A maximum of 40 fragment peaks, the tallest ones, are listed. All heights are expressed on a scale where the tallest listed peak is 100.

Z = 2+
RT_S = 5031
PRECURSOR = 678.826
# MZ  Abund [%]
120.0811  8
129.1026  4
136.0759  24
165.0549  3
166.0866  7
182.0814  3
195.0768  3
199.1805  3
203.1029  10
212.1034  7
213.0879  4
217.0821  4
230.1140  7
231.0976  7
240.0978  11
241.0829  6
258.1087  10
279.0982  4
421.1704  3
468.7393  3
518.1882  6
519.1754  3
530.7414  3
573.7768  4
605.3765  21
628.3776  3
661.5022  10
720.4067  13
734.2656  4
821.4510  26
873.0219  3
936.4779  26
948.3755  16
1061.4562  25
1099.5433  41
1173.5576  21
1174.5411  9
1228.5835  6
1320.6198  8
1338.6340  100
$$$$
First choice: QEYDTDGRLIF
Confidence: 99%
Calculated monoisotopic mass: 1355.6357 Da; Bonds covered: 7 of 10; Source protein: Histone-lysine N-methyltransferase SETD7 (SETD7, Q8WTS6); Residues: 96-106; Protein's organism: Homo sapiens; Observed mass: 1355.637 Da; Stretches of unproven order: G7-I10
Fragment annotation: 166.0866 -> y1; 605.3765 -> y5; 720.4067 -> y6; 821.4510 -> y7; 936.4779 -> y8; 468.7393 -> y8(2+); 1099.5433 -> y9; 1228.5835 -> y10; 258.1087 -> b2; 421.1704 -> b3; 240.0978 -> b2-H2O; 241.0829 -> b2-NH3; 518.1882 -> b4-H2O; 519.1754 -> b4-NH3; 734.2656 -> b6-H2O; 948.3755 -> b8-NH3; 1061.4562 -> b9-NH3; 530.7414 -> b9-H2O(2+); 1173.5576 -> b10-H2O; 1174.5411 -> b10-NH3; 230.1140 -> a2; 217.0821 -> int. DT; 279.0982 -> int. YD; 120.0811 -> imm F; 136.0759 -> imm Y

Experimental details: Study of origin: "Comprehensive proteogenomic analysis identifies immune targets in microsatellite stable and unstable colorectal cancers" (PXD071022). Material from Homo sapiens was analysed. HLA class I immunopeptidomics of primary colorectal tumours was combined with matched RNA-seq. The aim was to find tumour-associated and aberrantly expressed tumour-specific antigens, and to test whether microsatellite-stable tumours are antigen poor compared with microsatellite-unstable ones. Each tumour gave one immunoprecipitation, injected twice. The sample: material: primary tumor tissue (colon); clinical group: colorectal signet ring cell carcinoma; extract: HLA class I peptides (W6/32 immunoprecipitation). Measurement was carried out with no protease digestion. Instrument of acquisition: Orbitrap Ascend.